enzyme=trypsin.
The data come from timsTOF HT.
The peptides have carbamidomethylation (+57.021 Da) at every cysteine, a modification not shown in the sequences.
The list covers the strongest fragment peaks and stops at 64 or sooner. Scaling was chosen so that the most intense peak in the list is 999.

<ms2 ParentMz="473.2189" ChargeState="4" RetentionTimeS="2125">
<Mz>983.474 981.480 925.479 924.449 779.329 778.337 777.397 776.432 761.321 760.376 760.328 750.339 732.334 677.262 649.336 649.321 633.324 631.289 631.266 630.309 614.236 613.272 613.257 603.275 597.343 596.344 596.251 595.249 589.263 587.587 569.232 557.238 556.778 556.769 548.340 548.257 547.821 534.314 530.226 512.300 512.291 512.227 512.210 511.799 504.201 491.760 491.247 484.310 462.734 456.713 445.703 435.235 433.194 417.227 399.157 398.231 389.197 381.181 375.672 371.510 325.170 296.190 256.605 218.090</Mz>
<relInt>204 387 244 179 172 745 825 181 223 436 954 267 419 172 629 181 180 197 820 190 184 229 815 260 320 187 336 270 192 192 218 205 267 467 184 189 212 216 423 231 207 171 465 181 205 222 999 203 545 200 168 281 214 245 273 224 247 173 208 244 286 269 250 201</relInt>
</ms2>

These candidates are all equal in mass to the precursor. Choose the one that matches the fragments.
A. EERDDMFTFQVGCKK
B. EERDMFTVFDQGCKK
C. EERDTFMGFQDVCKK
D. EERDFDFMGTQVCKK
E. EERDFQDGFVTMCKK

The answer is EERDTFMGFQDVCKK, option C.

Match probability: 0.99
Annotation: b4-H2O++ = 256.605 | y5++ = 325.170 | y9+++ = 371.510 | y6++ = 389.197 | y3-H2O = 417.227 | y3 = 435.235 | y7++ = 462.734 | y8++ = 491.247 | b4-H2O = 512.210 | b4 = 530.226 | y4 = 534.314 | y9-NH3++ = 548.257 | y9++ = 556.769 | b9++ = 557.238 | a5 = 603.275 | b5-H2O = 613.257 | b5-NH3 = 614.236 | y10++ = 630.309 | b5 = 631.266 | y5 = 649.336 | a6 = 750.339 | b6-H2O = 760.328 | y6-NH3 = 760.376 | b6-NH3 = 761.321 | y6 = 777.397 | b6 = 778.337 | y7 = 924.449 | y8 = 981.480